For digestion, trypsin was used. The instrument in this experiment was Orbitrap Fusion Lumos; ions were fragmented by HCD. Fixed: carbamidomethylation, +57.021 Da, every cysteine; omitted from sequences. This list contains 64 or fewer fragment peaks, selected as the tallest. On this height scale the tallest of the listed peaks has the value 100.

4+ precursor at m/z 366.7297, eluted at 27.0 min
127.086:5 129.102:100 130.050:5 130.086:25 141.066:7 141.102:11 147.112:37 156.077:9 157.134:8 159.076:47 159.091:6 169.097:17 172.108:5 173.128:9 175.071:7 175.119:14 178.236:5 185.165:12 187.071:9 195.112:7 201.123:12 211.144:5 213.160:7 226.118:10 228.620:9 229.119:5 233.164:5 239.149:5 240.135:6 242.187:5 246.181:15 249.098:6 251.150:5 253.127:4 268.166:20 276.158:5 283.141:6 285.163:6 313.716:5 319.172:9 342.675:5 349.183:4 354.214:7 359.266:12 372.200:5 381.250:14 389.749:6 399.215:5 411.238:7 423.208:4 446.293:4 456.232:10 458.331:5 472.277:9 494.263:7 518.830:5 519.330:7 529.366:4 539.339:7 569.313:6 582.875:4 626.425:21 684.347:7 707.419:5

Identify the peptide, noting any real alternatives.
1. DALKGPQKPAVLVK (0.99)

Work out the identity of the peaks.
[(129.10, "y1-H2O"), (159.08, "a2"), (147.11, "y1"), (130.09, "y1-NH3"), (626.43, "y6"), (268.17, "int. PAV"), (246.18, "y2"), (381.25, "int. PAVL"), (359.27, "y3"), (187.07, "b2"), (354.21, "int. PQK"), (411.24, "int. KGPQ"), (283.14, "int. GPQ"), (458.33, "y4"), (313.72, "y6^2"), (518.83, "y10^2"), (529.37, "y5"), (582.88, "y11^2")]

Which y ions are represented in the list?
y1, y2, y3, y4, y5, y6, y10 and y11.